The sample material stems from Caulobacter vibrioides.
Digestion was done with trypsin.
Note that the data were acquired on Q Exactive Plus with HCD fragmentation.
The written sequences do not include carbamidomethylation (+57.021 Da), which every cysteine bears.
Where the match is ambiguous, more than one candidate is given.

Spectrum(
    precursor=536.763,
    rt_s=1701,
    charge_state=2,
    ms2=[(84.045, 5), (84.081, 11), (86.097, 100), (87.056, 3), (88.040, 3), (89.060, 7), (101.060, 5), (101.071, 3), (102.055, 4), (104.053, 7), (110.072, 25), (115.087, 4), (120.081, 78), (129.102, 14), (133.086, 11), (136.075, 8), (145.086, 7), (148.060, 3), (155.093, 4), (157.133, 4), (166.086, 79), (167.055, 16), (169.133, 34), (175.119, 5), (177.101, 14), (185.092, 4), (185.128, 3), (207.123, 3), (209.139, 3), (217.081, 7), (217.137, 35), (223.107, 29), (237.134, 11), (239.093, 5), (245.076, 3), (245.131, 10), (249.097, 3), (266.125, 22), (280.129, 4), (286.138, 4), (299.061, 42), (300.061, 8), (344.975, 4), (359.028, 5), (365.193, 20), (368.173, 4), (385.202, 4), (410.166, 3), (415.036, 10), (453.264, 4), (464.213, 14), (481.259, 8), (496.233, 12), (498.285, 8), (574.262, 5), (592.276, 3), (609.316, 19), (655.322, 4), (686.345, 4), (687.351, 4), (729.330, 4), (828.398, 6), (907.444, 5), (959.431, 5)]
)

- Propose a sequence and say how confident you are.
  IMVHQPSGGF [strong]

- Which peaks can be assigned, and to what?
  Q-NH3 immonium (84.045); L/I immonium (86.097); Q immonium (101.071); M immonium (104.053); H immonium (110.072); F immonium (120.081); y1 (166.086); internal PS (185.092); internal VH-CO (209.139); a2 (217.137); y2 (223.107); internal VH (237.134); b2 (245.131); internal HQ (266.125); y3 (280.129); internal VHQ (365.193); internal MVH (368.173); a4 (453.264); y5 (464.213); b4 (481.259); internal MVHQ (496.233); y6-H2O (574.262); y6 (592.276); b5 (609.316); y7 (729.330); y8 (828.398); b9 (907.444); y9 (959.431)

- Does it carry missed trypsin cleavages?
  No missed cleavages.

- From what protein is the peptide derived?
  ATP-dependent Clp protease proteolytic subunit (clpP, B8GX16), residues 128 to 137.